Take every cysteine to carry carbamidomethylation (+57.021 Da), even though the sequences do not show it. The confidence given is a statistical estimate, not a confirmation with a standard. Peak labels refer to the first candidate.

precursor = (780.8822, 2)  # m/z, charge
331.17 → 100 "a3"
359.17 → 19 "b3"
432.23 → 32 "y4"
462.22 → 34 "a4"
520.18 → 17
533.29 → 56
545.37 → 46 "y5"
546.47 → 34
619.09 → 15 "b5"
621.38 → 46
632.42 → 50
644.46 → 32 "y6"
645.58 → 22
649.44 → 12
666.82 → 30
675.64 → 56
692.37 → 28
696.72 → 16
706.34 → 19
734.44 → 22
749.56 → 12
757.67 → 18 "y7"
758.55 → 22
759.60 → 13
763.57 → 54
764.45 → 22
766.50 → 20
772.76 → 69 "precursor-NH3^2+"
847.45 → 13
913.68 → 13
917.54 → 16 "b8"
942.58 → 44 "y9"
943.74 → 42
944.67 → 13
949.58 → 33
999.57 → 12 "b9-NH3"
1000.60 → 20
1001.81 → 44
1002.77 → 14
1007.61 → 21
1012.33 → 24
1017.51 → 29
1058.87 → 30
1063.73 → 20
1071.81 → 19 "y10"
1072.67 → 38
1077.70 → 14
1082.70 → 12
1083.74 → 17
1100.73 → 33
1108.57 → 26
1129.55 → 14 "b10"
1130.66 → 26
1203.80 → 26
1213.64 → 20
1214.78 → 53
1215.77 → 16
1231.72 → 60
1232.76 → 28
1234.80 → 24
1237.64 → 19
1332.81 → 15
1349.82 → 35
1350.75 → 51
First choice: NDEMEGQIVIGDLK (high, 99%)
Modifications: none
Molecular formula: C65H109N17O25S
Precursor mass error: -0.2 ppm
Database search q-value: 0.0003
Species: Bacillus subtilis
Observed mass: 1559.750 Da
Stretches of unproven order: N1-E3, G6-Q7, G11-K14

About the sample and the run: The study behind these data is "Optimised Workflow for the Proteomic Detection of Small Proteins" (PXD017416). Sample origin: Bacillus subtilis subsp. subtilis str. 168. Conditions of this sample: strain: 168 trp+; material: cells; extract: trypsin digest; method: LTQ Orbitrap Elite, CID. Enzyme used for proteolysis: trypsin. Frag. method: CID. Fragment masses are of low resolution, good to about 0.5 m/z.